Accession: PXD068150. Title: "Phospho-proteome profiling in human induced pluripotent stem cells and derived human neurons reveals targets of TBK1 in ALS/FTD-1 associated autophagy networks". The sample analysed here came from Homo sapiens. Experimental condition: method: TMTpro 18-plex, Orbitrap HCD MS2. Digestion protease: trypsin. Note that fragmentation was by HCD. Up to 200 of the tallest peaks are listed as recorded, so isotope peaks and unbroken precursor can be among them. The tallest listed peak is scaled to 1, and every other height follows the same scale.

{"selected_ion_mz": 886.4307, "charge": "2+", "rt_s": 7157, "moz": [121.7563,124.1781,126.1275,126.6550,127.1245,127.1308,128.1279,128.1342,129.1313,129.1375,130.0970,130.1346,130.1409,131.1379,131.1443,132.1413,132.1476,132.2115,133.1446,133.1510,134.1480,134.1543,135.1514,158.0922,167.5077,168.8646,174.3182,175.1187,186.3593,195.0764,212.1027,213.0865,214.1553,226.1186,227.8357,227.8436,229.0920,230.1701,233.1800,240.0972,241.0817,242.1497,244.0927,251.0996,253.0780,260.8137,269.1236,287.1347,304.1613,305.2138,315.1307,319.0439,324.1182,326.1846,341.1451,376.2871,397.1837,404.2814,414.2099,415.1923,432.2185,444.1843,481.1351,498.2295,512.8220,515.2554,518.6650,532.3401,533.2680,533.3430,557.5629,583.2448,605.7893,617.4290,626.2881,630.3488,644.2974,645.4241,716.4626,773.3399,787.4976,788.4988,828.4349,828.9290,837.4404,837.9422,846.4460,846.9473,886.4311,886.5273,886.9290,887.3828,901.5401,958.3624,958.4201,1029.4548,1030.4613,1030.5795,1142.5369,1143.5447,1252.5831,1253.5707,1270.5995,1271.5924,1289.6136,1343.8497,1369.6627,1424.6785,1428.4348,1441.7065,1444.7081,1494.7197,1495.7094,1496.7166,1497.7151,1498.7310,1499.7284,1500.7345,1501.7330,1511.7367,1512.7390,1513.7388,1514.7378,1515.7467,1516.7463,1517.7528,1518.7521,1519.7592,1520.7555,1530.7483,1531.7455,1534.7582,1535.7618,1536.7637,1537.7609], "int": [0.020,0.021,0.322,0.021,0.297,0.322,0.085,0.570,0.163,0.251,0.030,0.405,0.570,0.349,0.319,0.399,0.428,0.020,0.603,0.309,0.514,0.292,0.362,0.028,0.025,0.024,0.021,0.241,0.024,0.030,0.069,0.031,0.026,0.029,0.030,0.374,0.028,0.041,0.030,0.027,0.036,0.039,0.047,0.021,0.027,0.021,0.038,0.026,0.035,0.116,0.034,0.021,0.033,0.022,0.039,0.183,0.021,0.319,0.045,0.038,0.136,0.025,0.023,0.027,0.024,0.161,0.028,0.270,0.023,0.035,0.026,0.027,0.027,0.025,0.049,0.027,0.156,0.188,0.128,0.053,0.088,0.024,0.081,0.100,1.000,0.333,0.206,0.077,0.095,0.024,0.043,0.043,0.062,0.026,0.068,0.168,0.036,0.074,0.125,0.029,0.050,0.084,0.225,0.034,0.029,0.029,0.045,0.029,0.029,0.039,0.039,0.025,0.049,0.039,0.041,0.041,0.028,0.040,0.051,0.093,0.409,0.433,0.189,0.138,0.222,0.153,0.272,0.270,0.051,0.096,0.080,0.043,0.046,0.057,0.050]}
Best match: [+304.2071]-VQIAANEET[+79.9663]QER 99%
PTMs: a TMTpro tag on the N-terminus and phosphorylation on T9
Bond coverage: 10 of 11
Source protein: Nuclear autoantigenic sperm protein (NASP, P49321)
Protein's organism: Homo sapiens
Residues whose order the peaks leave open: E8-T9
Fragment matches:
ion	m/z
reporter	126.1275
reporter	127.1245
reporter	127.1308
reporter	128.1279
reporter	128.1342
reporter	129.1313
reporter	129.1375
reporter	130.1346
reporter	130.1409
reporter	131.1379
reporter	131.1443
reporter	132.1413
reporter	132.1476
reporter	133.1446
reporter	133.1510
reporter	134.1480
reporter	134.1543
reporter	135.1514
y1-17	158.0922
y1	175.1187
internal QI-28	214.1553
internal QI	242.1497
internal NE	244.0927
y2-17	287.1347
y2	304.1613
tag ion	305.2138
internal ANE	315.1307
a1	376.2871
b1	404.2814
y3-18	414.2099
y3-17	415.1923
y3	432.2185
y4-98	515.2554
b2	532.3401
b2 M+1	533.3430
a3	617.4290
y5-98	644.2974
b3	645.4241
b4	716.4626
y6-98	773.3399
b5	787.4976
b5 M+1	788.4988
prec-98^2	837.4404
prec-98^2 M+1	837.9422
prec^2	886.4311
prec^2 M+1	886.9290
b6	901.5401
y8-98	958.4201
y9-98	1029.4548
y9-98 M+1	1030.4613
b7	1030.5795
y10-98	1142.5369
y10-98 M+1	1143.5447
y11-98	1270.5995
y11-98 M+1	1271.5924